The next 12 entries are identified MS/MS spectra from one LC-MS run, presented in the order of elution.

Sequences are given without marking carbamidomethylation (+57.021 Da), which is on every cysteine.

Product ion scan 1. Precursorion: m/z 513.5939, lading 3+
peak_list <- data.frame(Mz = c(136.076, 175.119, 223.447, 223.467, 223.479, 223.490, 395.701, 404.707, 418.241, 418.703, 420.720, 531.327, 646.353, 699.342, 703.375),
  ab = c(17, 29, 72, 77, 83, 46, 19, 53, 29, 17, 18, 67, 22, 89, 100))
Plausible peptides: {"EIRNEGHGDLKDR": 0.99}
Ion assignments:
y1	175.119
y3	418.241
b7++	418.703
y7++	420.720
y4	531.327
y5	646.353
b6	699.342
y6	703.375

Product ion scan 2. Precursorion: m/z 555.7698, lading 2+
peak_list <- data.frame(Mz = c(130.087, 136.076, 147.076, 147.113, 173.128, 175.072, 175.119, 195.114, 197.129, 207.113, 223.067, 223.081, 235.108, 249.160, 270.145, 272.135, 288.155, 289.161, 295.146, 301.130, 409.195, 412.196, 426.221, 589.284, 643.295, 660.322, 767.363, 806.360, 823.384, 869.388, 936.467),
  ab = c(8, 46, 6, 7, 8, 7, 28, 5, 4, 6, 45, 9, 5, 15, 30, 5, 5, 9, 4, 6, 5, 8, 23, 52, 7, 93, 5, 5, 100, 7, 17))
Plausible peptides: {"SSLYAYHNR": 0.99}
Ion assignments:
imm(Y)	136.076
a2	147.076
b2	175.072
y1	175.119
internal-YA-CO	207.113
internal-YA	235.108
b3-H2O	270.145
y2-NH3	272.135
b3	288.155
y2	289.161
y4++	295.146
internal-YH	301.130
y3-NH3	409.195
y6++	412.196
y3	426.221
y4	589.284
y5-NH3	643.295
y5	660.322
y6-NH3	806.360
y6	823.384
y7	936.467

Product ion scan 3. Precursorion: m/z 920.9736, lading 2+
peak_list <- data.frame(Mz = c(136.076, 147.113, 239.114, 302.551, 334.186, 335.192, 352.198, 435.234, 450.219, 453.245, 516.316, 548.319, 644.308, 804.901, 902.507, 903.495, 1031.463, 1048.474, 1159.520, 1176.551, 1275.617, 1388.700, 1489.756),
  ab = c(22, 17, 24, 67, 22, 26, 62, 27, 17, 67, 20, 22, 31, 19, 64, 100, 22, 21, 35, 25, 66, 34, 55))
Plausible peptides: {"TLHTIVQQQENVDSTK": 0.99}
Ion assignments:
y1	147.113
internal-HT	239.114
b3-H2O	334.186
y3	335.192
b3	352.198
b4-H2O	435.234
y4	450.219
b4	453.245
b5-H2O	548.319
y14-H2O++	804.901
y9-NH3	1031.463
y10-NH3	1159.520
y10	1176.551
y11	1275.617
y12	1388.700
y13	1489.756

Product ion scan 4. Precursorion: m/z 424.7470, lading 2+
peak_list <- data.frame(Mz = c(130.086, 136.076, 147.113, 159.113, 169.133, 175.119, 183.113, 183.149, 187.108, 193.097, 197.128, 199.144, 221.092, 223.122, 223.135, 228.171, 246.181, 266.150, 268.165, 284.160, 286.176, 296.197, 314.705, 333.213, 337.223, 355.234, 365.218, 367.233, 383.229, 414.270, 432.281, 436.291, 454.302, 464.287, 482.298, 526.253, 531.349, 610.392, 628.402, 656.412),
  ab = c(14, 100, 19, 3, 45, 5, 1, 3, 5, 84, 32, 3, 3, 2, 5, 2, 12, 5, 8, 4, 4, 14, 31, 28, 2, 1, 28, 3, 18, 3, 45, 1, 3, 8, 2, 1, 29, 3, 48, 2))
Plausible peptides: {"GYPVVSVK": 0.99}
Ion assignments:
y1-NH3	130.086
imm(Y)	136.076
y1	147.113
internal-VS-CO	159.113
internal-PV-CO	169.133
internal-VS	187.108
a2	193.097
internal-PV	197.128
internal-VV	199.144
b2	221.092
y2-H2O	228.171
y2	246.181
internal-VVS-H2O	268.165
internal-VVS	286.176
internal-PVV	296.197
y6++	314.705
y3	333.213
internal-PVVS	383.229
y4-H2O	414.270
y4	432.281
internal-PVVSV	482.298
y5	531.349
y6-H2O	610.392
y6	628.402

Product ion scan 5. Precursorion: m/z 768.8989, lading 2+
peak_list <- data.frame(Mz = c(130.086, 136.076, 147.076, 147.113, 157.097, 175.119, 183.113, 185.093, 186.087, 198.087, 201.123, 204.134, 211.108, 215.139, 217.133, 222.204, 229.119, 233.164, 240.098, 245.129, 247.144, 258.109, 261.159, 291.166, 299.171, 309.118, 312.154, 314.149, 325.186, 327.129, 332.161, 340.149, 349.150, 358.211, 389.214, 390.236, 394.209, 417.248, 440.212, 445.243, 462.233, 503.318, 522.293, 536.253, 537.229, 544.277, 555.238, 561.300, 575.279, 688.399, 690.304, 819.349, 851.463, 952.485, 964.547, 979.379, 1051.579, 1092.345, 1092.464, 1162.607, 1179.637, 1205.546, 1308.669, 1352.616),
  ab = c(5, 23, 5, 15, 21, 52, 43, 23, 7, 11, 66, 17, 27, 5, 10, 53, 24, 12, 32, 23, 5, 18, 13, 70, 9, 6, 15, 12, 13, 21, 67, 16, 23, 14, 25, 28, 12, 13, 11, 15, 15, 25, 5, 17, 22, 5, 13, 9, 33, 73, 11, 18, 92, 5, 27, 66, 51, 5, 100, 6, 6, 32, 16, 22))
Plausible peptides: {"EVEQSLYGQLVSGK": 0.99}
Ion assignments:
y1-NH3	130.086
imm(Y)	136.076
y1	147.113
a2	201.123
y2	204.134
b2-H2O	211.108
b2	229.119
y3	291.166
internal-GQL	299.171
b3-H2O	340.149
internal-YGQ	349.150
y4	390.236
internal-LYGQ	462.233
y5	503.318
b5-H2O	555.238
y7	688.399
y8	851.463
y9	964.547
y10	1051.579
y11-NH3	1162.607
y11	1179.637
y12	1308.669
Likely also present: SPFIICEDADVDR (2+), giving y1 175.119, b2 185.093, b3 332.161, y3 389.214, b4 445.243, y5 575.279, y6 690.304, y7 819.349, y8 979.379, y9 1092.464, y10 1205.546, y11 1352.616

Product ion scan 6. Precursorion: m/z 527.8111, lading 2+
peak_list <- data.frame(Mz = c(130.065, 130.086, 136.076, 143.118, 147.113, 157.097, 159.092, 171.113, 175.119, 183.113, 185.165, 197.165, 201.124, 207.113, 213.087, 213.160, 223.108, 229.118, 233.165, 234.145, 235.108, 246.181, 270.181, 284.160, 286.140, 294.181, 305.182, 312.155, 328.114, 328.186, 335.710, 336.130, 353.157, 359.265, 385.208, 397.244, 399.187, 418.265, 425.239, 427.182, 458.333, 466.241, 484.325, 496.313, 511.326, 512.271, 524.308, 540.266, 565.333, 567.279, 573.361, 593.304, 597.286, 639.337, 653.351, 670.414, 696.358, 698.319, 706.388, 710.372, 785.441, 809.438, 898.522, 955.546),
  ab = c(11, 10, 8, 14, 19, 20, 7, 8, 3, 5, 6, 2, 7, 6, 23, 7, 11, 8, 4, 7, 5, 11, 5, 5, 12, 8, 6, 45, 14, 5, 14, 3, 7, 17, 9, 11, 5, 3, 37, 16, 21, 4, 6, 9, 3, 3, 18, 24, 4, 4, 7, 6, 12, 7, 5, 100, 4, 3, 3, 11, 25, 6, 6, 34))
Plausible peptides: {"VGLDPDVLVK": 0.99}
Ion assignments:
y1-NH3	130.086
internal-GL-CO	143.118
y1	147.113
b2	157.097
internal-GL	171.113
internal-VL-CO	185.165
internal-LD-CO	201.124
internal-DP	213.087
internal-VL	213.160
internal-LD	229.118
y2	246.181
b3	270.181
internal-GLD	286.140
internal-PDV	312.155
internal-DPD	328.114
internal-DVL	328.186
y6++	335.710
y3	359.265
b4	385.208
internal-PDVL	425.239
internal-DPDV	427.182
y4	458.333
internal-PDVLV	524.308
y5	573.361
b6	597.286
y6	670.414
b7	696.358
y7	785.441
b8	809.438
y8	898.522
y9	955.546
Likely also present: TNHIMWTMGTDFK (3+), giving y2 294.181, b3 353.157, b4 466.241, y5 567.279, y6 698.319

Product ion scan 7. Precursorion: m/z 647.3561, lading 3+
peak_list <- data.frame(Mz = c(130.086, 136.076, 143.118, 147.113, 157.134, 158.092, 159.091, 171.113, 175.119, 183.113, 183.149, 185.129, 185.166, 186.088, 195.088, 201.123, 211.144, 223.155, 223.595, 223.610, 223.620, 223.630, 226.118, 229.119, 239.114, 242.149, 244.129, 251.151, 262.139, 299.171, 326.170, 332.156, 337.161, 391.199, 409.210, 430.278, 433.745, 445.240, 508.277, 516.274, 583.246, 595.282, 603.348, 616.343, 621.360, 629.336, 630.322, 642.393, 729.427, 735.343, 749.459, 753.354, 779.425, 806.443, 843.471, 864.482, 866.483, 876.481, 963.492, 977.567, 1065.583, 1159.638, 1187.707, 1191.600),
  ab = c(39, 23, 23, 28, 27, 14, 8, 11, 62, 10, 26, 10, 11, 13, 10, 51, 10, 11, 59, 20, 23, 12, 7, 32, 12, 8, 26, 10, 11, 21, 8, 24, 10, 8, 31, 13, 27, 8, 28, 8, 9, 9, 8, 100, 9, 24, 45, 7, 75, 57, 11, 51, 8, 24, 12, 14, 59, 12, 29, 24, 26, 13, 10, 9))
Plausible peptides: {"GITHGEASPLLDKIVFDK": 0.99}
Ion assignments:
y1-NH3	130.086
a2	143.118
y1	147.113
b2	171.113
y2-H2O	244.129
y2	262.139
y3-H2O	391.199
y3	409.210
y4	508.277
b6	595.282
y5-H2O	603.348
y5	621.360
b8-H2O	735.343
y6	749.459
b8	753.354
y7	864.482
b10	963.492
y8	977.567
y10	1187.707
b12	1191.600

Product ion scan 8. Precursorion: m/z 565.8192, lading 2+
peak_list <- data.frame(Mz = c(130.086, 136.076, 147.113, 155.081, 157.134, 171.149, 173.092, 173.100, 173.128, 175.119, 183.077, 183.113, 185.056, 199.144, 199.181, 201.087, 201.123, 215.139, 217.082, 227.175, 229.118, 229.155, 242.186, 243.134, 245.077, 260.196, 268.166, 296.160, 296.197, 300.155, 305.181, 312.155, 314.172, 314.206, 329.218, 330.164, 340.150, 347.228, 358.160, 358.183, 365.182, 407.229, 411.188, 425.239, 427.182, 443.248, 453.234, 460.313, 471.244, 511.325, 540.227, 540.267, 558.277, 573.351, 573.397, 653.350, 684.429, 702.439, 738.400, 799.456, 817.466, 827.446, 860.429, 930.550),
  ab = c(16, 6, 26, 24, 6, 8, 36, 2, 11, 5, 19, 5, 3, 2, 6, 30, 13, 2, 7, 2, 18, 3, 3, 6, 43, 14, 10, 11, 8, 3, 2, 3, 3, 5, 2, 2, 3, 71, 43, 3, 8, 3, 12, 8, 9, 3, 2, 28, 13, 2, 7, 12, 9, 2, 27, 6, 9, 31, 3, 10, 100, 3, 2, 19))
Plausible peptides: {"EAIDELISLK": 0.99}
Ion assignments:
y1-NH3	130.086
y1	147.113
a2	173.092
internal-IS-CO	173.128
b2-H2O	183.077
internal-IS-H2O	183.113
internal-LI-CO	199.181
b2	201.087
internal-IS	201.123
internal-EL-CO	215.139
internal-DE-CO	217.082
internal-LI	227.175
internal-ID	229.118
y2-H2O	242.186
internal-EL	243.134
internal-DE	245.077
y2	260.196
b3-H2O	296.160
internal-LIS-H2O	296.197
internal-AID	300.155
b3	314.172
internal-LIS	314.206
y3-H2O	329.218
internal-IDE-H2O	340.150
y3	347.228
internal-IDE	358.160
b4-H2O	411.188
internal-ELIS	443.248
y4	460.313
internal-IDEL	471.244
b5-H2O	540.227
y5	573.397
y6-H2O	684.429
y6	702.439
y7-H2O	799.456
y7	817.466
y8	930.550

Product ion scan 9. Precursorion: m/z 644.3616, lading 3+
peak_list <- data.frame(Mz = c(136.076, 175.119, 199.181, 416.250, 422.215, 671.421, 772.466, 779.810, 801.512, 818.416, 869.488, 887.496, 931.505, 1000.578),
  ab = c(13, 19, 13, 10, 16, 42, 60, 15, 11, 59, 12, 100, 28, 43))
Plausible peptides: {"VAHNPVAELLDTGNLVIR": 0.90}
Ion assignments:
y1	175.119
b4	422.215
y6	671.421
y7	772.466
b8	818.416
y8-H2O	869.488
y8	887.496
b9	931.505
y9	1000.578

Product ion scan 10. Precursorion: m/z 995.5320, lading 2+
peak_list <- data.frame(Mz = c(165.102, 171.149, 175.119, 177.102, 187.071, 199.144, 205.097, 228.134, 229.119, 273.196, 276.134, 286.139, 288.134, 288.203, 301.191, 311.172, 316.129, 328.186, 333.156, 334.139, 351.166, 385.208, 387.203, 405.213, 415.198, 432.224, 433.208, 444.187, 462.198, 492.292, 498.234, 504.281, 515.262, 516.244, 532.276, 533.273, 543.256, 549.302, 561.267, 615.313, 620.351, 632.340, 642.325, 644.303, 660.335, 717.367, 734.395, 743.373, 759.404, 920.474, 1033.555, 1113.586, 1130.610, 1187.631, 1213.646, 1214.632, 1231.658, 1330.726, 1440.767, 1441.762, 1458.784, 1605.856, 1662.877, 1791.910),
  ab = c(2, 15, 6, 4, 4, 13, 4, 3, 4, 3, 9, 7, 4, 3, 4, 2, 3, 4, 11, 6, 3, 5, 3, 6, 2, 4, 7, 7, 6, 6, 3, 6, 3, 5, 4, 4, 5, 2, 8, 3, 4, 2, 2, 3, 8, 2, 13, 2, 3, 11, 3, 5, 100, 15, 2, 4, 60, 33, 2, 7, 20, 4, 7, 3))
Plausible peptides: {"VVEGFQVTPLWNQGFIR": 0.99}
Ion assignments:
a2	171.149
y1	175.119
internal-GF-CO	177.102
internal-EG	187.071
b2	199.144
internal-GF	205.097
internal-QV	228.134
internal-VE	229.119
internal-FQ	276.134
internal-VEG	286.139
y2	288.203
internal-EGF-H2O	316.129
b3	328.186
internal-GFQ	333.156
internal-EGF	334.139
b4	385.208
internal-GFQV	432.224
internal-VEGF	433.208
internal-EGFQ	462.198
y4	492.292
a5	504.281
b5	532.276
y5	620.351
a6	632.340
b6-H2O	642.325
b6	660.335
y6-NH3	717.367
y6	734.395
b7	759.404
y7	920.474
y8	1033.555
y9-NH3	1113.586
y9	1130.610
y10-H2O	1213.646
y10-NH3	1214.632
y10	1231.658
y11	1330.726
y12-H2O	1440.767
y12-NH3	1441.762
y12	1458.784
y13	1605.856
y14	1662.877
y15	1791.910

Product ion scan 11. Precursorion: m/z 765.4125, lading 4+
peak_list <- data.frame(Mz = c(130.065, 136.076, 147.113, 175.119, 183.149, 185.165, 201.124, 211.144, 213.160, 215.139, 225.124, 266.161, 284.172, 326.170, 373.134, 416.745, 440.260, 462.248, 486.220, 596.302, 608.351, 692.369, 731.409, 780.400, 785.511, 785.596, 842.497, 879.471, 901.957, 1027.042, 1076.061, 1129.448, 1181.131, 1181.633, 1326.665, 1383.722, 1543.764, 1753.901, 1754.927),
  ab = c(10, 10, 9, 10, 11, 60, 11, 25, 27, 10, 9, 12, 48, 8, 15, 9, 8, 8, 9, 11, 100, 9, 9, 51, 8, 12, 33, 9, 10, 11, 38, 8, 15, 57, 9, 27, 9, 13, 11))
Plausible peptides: {"VLGAEDLPIFALQDDRVVEVVGDPAGVHK": 0.90}
Ion assignments:
y1	147.113
internal-LP-CO	183.149
a2	185.165
internal-LP	211.144
b2	213.160
y2-H2O	266.161
y2	284.172
internal-DLP	326.170
internal-GAED	373.134
y4	440.260
internal-PAGVH	462.248
y6	608.351
y14++	731.409
y8	780.400
y9	879.471
y17-NH3++	901.957
y20++	1076.061
y22++	1181.131
b16	1753.901

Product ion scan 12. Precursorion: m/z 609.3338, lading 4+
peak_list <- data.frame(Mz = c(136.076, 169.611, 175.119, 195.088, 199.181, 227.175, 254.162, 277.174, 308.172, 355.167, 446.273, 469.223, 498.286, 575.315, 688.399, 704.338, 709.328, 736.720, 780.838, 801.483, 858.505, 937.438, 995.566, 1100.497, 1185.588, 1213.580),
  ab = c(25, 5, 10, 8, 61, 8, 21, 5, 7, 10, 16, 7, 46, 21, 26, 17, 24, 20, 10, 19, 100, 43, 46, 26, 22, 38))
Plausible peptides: {"LLPRPENDVEYLHGILESIAR": 0.90}
Ion assignments:
imm(Y)	136.076
y1	175.119
internal-HG	195.088
a2	199.181
b2	227.175
internal-PR	254.162
internal-LHG	308.172
y4	446.273
y9++	498.286
y5	575.315
y6	688.399
internal-PRPEND	709.328
y19+++	736.720
y7	801.483
y8	858.505
y9	995.566

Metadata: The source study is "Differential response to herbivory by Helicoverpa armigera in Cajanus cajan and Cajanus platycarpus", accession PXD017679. The sample derives from Cajanus cajan. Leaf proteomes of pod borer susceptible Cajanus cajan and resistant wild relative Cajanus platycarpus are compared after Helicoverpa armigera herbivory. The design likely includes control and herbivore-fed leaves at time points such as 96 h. Leaf protein extraction, FASP digestion with trypsin, C18 stage-tip cleanup, LC-MS/MS on Q Exactive HF. The sample: material: leaf. The protease used was trypsin. What were the spectra measured on? Q Exactive HF.